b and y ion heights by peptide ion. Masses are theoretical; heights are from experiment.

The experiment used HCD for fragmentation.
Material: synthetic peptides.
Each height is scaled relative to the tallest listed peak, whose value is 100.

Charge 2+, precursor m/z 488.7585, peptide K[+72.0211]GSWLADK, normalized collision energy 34
• 147.113;100 y1
• 258.145;33 b2
• 262.140;24 y2
• 333.177;50 y3
• 345.177;29 b3
• 446.261;27 y4
• 644.340;10 b5
• 719.372;23 y6
• 776.394;68 y7
• 830.404;12 b7

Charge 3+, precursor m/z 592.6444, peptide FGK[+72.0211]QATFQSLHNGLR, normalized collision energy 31
• 175.119;29 y1
• 205.097;30 b2
• 267.140;4 b4(2+)
• 288.203;4 y2
• 298.667;34 y5(2+)
• 345.224;23 y3
• 353.182;1 b6(2+)
• 398.725;11 y7(2+)
• 405.213;100 b3
• 459.267;41 y4
• 462.754;11 y8(2+)
• 490.745;1 b8(2+)
• 533.272;15 b4
• 536.288;36 y9(2+)
• 586.812;31 y10(2+)
• 596.326;55 y5
• 604.309;11 b5
• 622.331;62 y11(2+)
• 686.360;14 y12(2+)
• 705.357;9 b6
• 709.410;16 y6
• 744.865;5 b13(2+)
• 786.418;17 y13(2+)
• 796.442;73 y7
• 814.929;21 y14(2+)
• 924.501;44 y8
• 980.484;2 b8
• 1067.516;4 b9
• 1071.569;20 y9
• 1172.617;15 y10
• 1243.654;18 y11
• 1371.713;3 y12

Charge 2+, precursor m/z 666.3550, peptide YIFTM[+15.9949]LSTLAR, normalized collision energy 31
• 175.119;100 y1
• 277.155;74 b2
• 359.240;12 y3
• 404.223;15 y7(2+)
• 424.223;32 b3
• 454.747;23 y8(2+)
• 460.288;14 y4
• 528.281;47 y9(2+)
• 547.320;67 y5
• 660.404;66 y6
• 807.439;25 y7
• 908.487;76 y8
• 1055.555;63 y9
• 1168.639;1 y10

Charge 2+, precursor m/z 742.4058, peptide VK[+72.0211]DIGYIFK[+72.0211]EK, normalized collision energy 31
• 147.113;20 y1
• 276.155;24 y2
• 300.192;63 b2
• 415.219;70 b3
• 450.247;12 y6(2+)
• 476.271;37 y3
• 528.303;7 b4
• 535.300;1 y8(2+)
• 585.324;3 b5
• 623.340;35 y4
• 692.872;11 y10(2+)
• 736.424;29 y5
• 748.388;4 b6
• 861.472;3 b7
• 899.487;14 y6
• 956.509;100 y7
• 1008.540;1 b8
• 1069.593;38 y8
• 1184.620;90 y9
• 1208.656;1 b9
• 1384.736;3 y10

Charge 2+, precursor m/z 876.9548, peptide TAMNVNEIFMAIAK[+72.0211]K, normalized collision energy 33
• 147.113;32 y1
• 173.092;66 b2
• 304.133;23 b3
• 347.229;63 y2
• 418.175;41 b4
• 418.266;100 y3
• 517.244;30 b5
• 531.350;38 y4
• 602.387;50 y5
• 733.428;39 y6
• 760.329;12 b7
• 873.413;5 b8
• 880.496;92 y7
• 993.580;45 y8
• 1122.623;34 y9
• 1236.666;80 y10
• 1335.734;23 y11
• 1449.777;21 y12

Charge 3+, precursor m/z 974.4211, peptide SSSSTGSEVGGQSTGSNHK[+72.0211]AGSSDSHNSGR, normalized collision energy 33
• 175.071;10 b2
• 319.172;9 y3
• 433.215;17 y4
• 657.306;50 y6
• 723.279;11 b8
• 835.367;14 y16(2+)
• 859.365;15 y8
• 885.891;17 y17(2+)
• 929.407;30 y18(2+)
• 946.397;9 y9
• 1003.419;52 y10
• 1021.947;30 y20(2+)
• 1050.458;100 y21(2+)
• 1074.456;62 y11
• 1075.465;24 b23(2+)
• 1099.992;30 y22(2+)
• 1164.513;26 y23(2+)
• 1208.029;29 y24(2+)
• 1236.540;48 y25(2+)
• 1274.572;28 y12
• 1287.064;17 y26(2+)
• 1330.580;9 y27(2+)

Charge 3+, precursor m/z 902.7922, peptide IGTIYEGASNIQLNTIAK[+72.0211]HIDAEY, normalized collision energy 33
• 171.113;21 b2
• 182.081;100 y1
• 272.160;49 b3
• 385.245;24 b4
• 677.350;13 b6
• 747.331;37 y6
• 805.409;10 b8
• 892.441;8 b9
• 947.447;22 y7
• 1006.484;45 b10
• 1018.484;42 y8
• 1119.568;30 b11
• 1131.568;8 y9
• 1161.566;12 y20(2+)
• 1232.616;24 y10
• 1247.627;20 b12
• 1346.659;22 y11
• 1360.711;8 b13
• 1459.743;16 y12